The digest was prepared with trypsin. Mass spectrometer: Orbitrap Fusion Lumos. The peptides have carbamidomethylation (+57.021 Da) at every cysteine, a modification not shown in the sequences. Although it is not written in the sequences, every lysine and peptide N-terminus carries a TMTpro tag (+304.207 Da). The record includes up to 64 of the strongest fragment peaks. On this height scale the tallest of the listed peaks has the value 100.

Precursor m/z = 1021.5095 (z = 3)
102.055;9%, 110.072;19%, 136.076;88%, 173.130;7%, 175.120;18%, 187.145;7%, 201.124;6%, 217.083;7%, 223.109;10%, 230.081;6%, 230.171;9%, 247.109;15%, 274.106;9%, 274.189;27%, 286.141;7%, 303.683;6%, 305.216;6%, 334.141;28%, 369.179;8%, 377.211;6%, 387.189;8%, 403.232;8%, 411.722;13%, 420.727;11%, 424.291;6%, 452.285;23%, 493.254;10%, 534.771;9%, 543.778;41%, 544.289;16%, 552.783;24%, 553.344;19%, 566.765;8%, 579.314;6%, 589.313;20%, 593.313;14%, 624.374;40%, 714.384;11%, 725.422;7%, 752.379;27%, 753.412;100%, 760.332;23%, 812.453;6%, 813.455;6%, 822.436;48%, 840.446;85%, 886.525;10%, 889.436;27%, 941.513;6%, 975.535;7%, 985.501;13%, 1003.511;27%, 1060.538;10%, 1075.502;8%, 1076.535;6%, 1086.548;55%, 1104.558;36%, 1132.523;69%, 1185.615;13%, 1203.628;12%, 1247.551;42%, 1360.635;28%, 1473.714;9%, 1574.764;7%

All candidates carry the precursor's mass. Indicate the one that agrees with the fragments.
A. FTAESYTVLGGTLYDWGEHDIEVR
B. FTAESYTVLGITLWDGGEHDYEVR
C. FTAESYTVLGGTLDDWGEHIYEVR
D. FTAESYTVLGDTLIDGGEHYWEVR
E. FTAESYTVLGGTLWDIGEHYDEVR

Answer: D, FTAESYTVLGDTLIDGGEHYWEVR.

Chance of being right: 99%
Matched peaks: 102.055 immonium E, 110.072 immonium H, 136.076 immonium Y, 173.130 int. TV-CO, 175.120 y1, 201.124 int. TV, 217.083 int. ES, 274.106 int. GDT, 274.189 y2, 286.141 int. LGD, 305.216 tag ion, 387.189 int. LGDT, 403.232 y3, 424.291 a1, 452.285 b1, 566.765 y9++, 589.313 y4, 624.374 b3, 725.422 a4, 752.379 y5, 753.412 b4, 812.453 a5, 813.455 a5 13C, 822.436 b5-H2O, 840.446 b5, 889.436 y6, 985.501 b6-H2O, 1003.511 b6, 1075.502 y8, 1086.548 b7-H2O, 1104.558 b7, 1132.523 y9, 1185.615 b8-H2O, 1203.628 b8, 1247.551 y10, 1360.635 y11, 1473.714 y12, 1574.764 y13